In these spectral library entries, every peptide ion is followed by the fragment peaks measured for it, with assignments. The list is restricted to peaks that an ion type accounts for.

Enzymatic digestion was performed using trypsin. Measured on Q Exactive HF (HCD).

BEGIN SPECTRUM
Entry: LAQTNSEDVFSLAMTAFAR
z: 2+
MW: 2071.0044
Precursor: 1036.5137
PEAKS
158.092|13.9 = y1-NH3
175.119|38.2 = y1
183.113|15.9 = int. SL-H2O
185.128|17.4 = b2
200.103|7.5 = int. AQ
201.123|12.3 = int. SL
212.103|22.1 = int. QT-H2O
216.097|23.4 = int. TN
230.113|35.7 = int. QT
246.155|19.3 = y2
313.185|14.5 = b3
344.155|15.1 = int. QTN
396.223|12.8 = b4-H2O
565.307|19.4 = y5
696.348|26.6 = y6
767.385|49.3 = y7
880.463|16.7 = y8
935.441|7.8 = y17-H2O^2+
967.500|70.4 = y9
1114.569|100.0 = y10
1213.636|40.7 = y11
1328.668|55.5 = y12
1457.706|35.5 = y13
1544.733|49.1 = y14
1641.760|11.3 = y15-NH3
1658.786|49.4 = y15
1759.826|47.1 = y16
END SPECTRUM
Reliability: firm, 99%

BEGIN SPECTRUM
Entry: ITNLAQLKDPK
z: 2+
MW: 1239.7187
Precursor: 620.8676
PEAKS
86.097|31.2 = imm(L/I)
87.056|6.3 = imm(N)
101.071|2.9 = imm(Q)
101.108|3.3 = imm(K)
129.102|19.6 = y1-H2O
130.086|3.5 = y1-NH3
147.113|14.5 = y1
187.144|12.6 = a2
197.129|4.6 = b2-H2O
200.103|4.0 = int. AQ
200.139|7.5 = int. NL-CO
215.139|8.7 = b2
216.098|6.3 = int. TN
226.155|15.8 = y2-H2O
228.134|5.0 = int. NL
242.186|3.1 = int. LK
244.165|100.0 = y2
299.172|2.0 = int. NLA
311.171|12.8 = b3-H2O
313.187|4.8 = int. LAQ
329.182|15.2 = b3
357.214|2.4 = int. LKD
359.192|2.9 = y3
400.219|3.8 = int. TNLA
414.271|5.7 = a4
427.230|2.3 = int. NLAQ
442.266|4.1 = b4
485.273|4.5 = int. QLKD
487.287|4.0 = y4
513.304|2.6 = b5
564.324|2.8 = y10^2+
600.371|3.9 = y5
624.334|2.6 = b6-NH3
641.362|4.9 = b6
728.431|4.7 = y6
754.445|3.0 = b7
799.467|20.1 = y7
912.552|4.7 = y8
979.557|3.0 = b9-H2O
997.567|25.1 = b9
1026.594|8.6 = y9
1127.638|2.9 = y10
END SPECTRUM
Reliability: firm, 99%

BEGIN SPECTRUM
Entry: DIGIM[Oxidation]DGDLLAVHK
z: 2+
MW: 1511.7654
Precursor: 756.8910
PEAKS
110.072|51.5 = imm(H)
129.102|34.7 = y1-H2O
130.086|18.9 = y1-NH3
147.113|26.3 = y1
201.124|67.5 = a2
229.118|42.6 = b2
266.162|23.6 = y2-H2O
284.172|43.1 = y2
286.140|100.0 = b3
318.149|16.5 = int. GIM[Oxidation]
383.240|19.0 = y3
454.277|29.2 = y4
525.782|18.9 = y10-CH4SO^2+
557.782|37.1 = y10^2+
680.447|20.0 = y6
852.493|33.2 = y8
967.522|71.4 = y9
1050.559|36.5 = y10-CH4SO
1114.560|67.9 = y10
END SPECTRUM
Reliability: firm, 99%